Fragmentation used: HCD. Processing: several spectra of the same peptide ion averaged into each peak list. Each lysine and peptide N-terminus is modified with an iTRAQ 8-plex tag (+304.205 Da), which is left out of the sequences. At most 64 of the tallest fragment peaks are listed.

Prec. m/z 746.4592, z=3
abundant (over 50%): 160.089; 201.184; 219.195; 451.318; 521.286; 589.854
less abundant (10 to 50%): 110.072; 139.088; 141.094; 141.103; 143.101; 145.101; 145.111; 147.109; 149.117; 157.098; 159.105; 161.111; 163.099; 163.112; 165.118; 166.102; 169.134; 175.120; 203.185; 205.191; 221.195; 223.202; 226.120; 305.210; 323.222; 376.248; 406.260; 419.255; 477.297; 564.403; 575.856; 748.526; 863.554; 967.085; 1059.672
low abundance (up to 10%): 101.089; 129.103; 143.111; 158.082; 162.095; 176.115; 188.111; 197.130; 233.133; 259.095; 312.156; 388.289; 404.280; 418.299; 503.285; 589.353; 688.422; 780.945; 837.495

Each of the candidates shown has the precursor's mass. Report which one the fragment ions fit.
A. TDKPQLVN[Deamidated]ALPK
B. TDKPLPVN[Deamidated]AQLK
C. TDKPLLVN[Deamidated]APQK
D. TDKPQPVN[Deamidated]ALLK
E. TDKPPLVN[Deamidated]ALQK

Answer: D
Matches (b and y ions) = 6 for A, 6 for B, 5 for C, 11 for D and 4 for E.

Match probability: 0.99
Annotated peaks: {"451.318": "y(1)", "521.286": "b(2)", "589.854": "b(5)++", "305.210": "whole tag", "748.526": "y(4)", "863.554": "y(5)", "477.297": "b(3)++", "564.403": "y(2)", "1059.672": "y(7)", "406.260": "b(1)", "780.945": "b(9)++", "312.156": "internal-PVN[Deamidated]", "837.495": "b(10)++"}